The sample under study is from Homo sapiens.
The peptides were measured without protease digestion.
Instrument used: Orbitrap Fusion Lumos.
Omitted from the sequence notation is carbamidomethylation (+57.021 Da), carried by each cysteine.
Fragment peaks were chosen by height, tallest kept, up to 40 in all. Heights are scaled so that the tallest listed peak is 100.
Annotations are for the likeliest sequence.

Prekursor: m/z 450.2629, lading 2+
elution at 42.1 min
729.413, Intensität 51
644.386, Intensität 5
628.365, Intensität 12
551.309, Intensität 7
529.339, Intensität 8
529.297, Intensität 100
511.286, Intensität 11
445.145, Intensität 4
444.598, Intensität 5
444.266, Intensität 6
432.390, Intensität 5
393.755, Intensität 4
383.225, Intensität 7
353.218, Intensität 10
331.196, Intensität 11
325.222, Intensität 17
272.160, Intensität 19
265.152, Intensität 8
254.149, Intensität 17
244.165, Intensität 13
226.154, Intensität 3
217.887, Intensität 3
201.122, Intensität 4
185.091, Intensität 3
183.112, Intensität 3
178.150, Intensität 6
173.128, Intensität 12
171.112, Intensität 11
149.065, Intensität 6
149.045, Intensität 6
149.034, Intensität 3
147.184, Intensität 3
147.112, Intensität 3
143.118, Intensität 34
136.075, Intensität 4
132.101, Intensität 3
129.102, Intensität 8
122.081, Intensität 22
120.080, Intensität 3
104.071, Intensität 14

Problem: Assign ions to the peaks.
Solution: 147.11: y1+, 244.17: y2+, 331.20: y3+, 529.30: y5+, 265.15: y5++, 628.37: y6+, 729.41: y7+, 171.11: b2+, 272.16: b3+, 129.10: y1-H2O+, 226.15: y2-H2O+, 511.29: y5-H2O+, 254.15: b3-H2O+, 353.22: b4-H2O+, 143.12: a2+, 173.13: internal TV-CO, 183.11: internal TV-H2O, 185.09: internal SP, 201.12: internal TV

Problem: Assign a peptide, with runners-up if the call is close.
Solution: GLTVPTSPK
Posterior probability: 99%